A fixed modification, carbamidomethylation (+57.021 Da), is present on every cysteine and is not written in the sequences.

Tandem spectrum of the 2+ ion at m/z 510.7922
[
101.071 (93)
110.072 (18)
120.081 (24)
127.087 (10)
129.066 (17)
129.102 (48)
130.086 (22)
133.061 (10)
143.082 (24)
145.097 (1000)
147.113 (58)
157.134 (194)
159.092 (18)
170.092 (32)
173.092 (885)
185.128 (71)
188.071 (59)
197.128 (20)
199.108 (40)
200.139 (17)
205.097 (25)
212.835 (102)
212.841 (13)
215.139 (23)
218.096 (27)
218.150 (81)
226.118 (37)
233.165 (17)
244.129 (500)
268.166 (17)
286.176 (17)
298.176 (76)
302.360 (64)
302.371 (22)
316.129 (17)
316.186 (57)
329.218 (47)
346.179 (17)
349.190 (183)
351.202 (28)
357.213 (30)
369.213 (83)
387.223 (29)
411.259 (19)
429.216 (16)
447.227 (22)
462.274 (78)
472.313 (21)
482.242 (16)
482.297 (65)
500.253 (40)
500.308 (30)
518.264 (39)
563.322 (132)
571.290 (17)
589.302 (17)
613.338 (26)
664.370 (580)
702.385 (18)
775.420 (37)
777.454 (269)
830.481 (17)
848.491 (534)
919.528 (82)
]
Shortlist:
  TAAITTIMAK, 99%
Modified residues: none | Precursor mass error: +1.3 ppm | Intensity explained: 83% | Bond coverage: 9 of 9 | From protein: Elongation factor Tu (tuf1, Q5ZYP5) | Organism: Legionella pneumophila | Peptide ends: one end was not made by the enzyme
Interpreted peaks: y1-H2O at 129.10; y1-NH3 at 130.09; internal-AA at 143.08; a2 at 145.10; y1 at 147.11; internal-AI-CO at 157.13; b2 at 173.09; internal-AI at 185.13; internal-IT-H2O at 197.13; y2-H2O at 200.14; internal-IT at 215.14; y2 at 218.15; b3-H2O at 226.12; b3 at 244.13; internal-AIT-H2O at 268.17; internal-AIT at 286.18; internal-ITT-H2O at 298.18; internal-ITT at 316.19; a4 at 329.22; internal-TIM at 346.18; y3 at 349.19; b4 at 357.21; internal-AITT at 387.22; internal-TTIM at 447.23; y4 at 462.27; y5 at 563.32; y6 at 664.37; y7 at 777.45; y8-H2O at 830.48; y8 at 848.49; y9 at 919.53

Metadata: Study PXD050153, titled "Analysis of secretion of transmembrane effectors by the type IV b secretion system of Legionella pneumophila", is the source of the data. Sample organism: Legionella pneumophila. The peptides come from proteins digested with trypsin. Data were collected with HCD fragmentation on Q Exactive.